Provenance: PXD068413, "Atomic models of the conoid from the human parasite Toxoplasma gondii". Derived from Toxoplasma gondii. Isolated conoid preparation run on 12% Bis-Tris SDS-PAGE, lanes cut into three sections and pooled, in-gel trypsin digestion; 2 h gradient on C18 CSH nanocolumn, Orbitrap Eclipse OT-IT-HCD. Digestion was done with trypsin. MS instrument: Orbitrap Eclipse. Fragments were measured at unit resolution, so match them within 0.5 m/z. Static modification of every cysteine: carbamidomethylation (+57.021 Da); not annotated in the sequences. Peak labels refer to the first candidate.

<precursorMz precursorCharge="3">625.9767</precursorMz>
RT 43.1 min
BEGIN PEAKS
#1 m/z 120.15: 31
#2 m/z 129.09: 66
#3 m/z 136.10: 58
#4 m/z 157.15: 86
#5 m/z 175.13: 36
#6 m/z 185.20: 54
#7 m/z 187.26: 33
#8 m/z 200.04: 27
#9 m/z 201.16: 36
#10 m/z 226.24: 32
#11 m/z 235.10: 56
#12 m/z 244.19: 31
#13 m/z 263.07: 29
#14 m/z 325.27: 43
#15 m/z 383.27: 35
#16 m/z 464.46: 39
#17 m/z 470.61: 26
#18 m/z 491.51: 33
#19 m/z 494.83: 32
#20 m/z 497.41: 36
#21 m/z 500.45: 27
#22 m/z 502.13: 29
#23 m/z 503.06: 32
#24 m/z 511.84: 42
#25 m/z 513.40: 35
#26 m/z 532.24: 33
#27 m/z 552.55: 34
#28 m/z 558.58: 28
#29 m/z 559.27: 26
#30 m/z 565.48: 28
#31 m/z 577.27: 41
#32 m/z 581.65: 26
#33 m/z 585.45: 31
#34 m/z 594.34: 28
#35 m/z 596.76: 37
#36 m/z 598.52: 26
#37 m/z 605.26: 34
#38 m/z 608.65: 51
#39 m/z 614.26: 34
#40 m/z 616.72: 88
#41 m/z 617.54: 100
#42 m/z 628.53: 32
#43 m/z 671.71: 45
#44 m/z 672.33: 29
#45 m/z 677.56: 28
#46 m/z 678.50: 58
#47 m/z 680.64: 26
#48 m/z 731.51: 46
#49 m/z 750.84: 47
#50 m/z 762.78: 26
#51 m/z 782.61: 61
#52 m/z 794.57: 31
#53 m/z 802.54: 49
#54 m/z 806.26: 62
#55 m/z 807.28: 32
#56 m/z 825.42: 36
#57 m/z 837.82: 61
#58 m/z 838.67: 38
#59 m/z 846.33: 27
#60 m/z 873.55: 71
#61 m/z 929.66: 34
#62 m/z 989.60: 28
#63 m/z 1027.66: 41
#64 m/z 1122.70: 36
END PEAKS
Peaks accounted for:
175.13  y1
513.40  y4
628.53  y5
1027.66  y8
616.72  y10^2
680.64  y11^2
503.06  y12^3
782.61  y13^2
846.33  y14^2
185.20  b2
157.15  a2 or y1-18
120.15  F immonium
136.10  Y immonium
Call: AIQGM(ox)QGFVYHDQPLR - confident, 99%
Mods: oxidation on M5
Molecular formula: C83H126N24O24S
Theoretical neutral mass: 1874.9098 Da
Precursor error: -0.8 ppm
Matched intensity: 24%
Bonds covered: 9 of 15
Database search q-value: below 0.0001
Taxon: Toxoplasma gondii
Observed mass: 1874.908 Da
Order taken from the database: A1-I2, G7-F8, V9-H11, Q13-L15